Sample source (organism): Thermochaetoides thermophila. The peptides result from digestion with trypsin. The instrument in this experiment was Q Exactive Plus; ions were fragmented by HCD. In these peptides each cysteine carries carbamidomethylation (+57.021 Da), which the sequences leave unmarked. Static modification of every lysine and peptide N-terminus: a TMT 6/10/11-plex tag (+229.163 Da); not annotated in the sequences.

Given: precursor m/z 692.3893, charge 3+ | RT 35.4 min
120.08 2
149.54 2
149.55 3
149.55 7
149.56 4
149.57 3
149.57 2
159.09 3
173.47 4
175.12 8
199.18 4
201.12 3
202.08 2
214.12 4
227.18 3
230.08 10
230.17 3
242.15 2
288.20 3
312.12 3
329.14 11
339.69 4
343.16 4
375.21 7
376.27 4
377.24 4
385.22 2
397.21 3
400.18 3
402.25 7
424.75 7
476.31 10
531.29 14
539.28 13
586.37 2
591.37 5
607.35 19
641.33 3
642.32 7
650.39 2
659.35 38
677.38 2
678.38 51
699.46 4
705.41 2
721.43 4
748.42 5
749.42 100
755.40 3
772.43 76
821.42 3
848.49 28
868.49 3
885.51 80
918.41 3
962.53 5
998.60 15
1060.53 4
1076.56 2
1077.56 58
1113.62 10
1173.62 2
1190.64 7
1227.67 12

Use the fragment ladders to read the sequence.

Neutral mass 2074.146 Da (precursor m/z 692.3893, 3+).

Starting from water plus a proton (19.018), the y series reads from the C-terminus:
y1 175.12: +156.10 = R
y2 288.20: +113.08 = L/I
y3 402.25: +114.05 = N
y4 531.29: +129.04 = E
y5 659.35: +128.06 = Q
y6 772.43: +113.08 = L/I
y7 885.51: +113.08 = L/I
y8 998.60: +113.09 = L/I
y9 1113.62: +115.02 = D
y10 1227.67: +114.05 = N
Remaining mass between the last y ion and MH+: 847.48 = a gap of unknown composition

b-ion ladder, read starting at the N-terminus, from a single proton (1.007):
b1 377.24: +376.23 = F with the terminal +229.16
b2 476.31: +99.07 = V
b3 607.35: +131.04 = M
b4 678.38: +71.03 = A
b5 749.42: +71.04 = A
b6 848.49: +99.07 = V
b7 962.53: +114.04 = N
b8 1077.56: +115.03 = D
b9 1190.64: +113.08 = L/I

Record: peptide FVMAAVNDIIIQENLR, matched; mass 2074.145 Da, calculated. The masses do not tell L from I, so that choice is not read from the ladders.

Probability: 99%
Peak labels:
120.08  F immonium
175.12  y(1)
199.18  internal II-CO
202.08  internal ND-CO
214.12  internal VN
227.18  internal II
230.08  internal ND
230.17  whole tag
242.15  internal IQ
288.20  y(2)
329.14  internal VND
343.16  internal NDI
377.24  b(1)
385.22  y(3)-NH3
400.18  internal AVND
402.25  y(3)
476.31  b(2)
531.29  y(4)
607.35  b(3)
641.33  y(5)-H2O
642.32  y(5)-NH3
650.39  a(4)
659.35  y(5)
678.38  b(4)
721.43  a(5)
749.42  b(5)
755.40  y(6)-NH3
772.43  y(6)
848.49  b(6)
868.49  y(7)-NH3
885.51  y(7)
962.53  b(7)
998.60  y(8)
1060.53  b(8)-NH3
1077.56  b(8)
1113.62  y(9)
1173.62  b(9)-NH3
1190.64  b(9)
1227.67  y(10)
Likely co-fragmented peptide: LVGSIPELGSWNTNK/3 at m/z 691.73, with y(1) 376.27, b(4) 586.37, y(3) 591.37, b(5) 699.46, y(4) 705.41